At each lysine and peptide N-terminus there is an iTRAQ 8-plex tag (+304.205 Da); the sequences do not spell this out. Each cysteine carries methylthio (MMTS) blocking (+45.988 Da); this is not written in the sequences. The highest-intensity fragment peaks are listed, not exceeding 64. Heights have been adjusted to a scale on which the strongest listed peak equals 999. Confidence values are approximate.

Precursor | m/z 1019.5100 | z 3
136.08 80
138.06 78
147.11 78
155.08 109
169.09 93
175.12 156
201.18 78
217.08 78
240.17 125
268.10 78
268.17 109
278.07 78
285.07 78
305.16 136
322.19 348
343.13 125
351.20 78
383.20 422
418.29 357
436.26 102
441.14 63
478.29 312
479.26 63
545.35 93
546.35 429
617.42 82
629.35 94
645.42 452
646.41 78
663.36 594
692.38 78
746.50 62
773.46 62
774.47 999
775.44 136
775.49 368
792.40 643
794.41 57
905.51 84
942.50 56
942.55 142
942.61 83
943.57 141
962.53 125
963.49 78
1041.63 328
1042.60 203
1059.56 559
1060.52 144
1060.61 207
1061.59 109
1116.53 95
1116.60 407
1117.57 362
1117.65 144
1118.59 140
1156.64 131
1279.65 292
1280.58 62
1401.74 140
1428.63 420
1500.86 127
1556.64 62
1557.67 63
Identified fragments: 175.12: y1 +R, 322.19: y2 +F, 663.36: y6, 792.40: y7 +E, 1059.56: y10 +PGI, 1116.60: y11 +G, 1279.65: y12 +Y, 1428.63: y13 +C, 418.29: b1 +L, 546.35: b2 +Q, 645.42: b3 +V, 774.47: b4 +E, 942.55: b6 +PA, 1041.63: b7 +V, 1156.64: b8 +D, 1401.74: b11 +TSG, 305.16: y2-NH3, 617.42: a3, 217.08: internal-DT
First choice: LQVEPAVDTSGVQCYGPGIEGQGVFR
Certainty: 99%
Next best: none found
Mods: only the fixed ones | Monoisotopic mass: 3055.5050 Da | Explained intensity: 55% | Taxon: Homo sapiens

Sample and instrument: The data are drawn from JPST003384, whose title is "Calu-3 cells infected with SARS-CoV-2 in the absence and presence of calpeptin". This one is from Homo sapiens. Conditions of this sample: strain: Calu-3; material: cells. enzyme=trypsin. The spectra were recorded on TripleTOF 5600.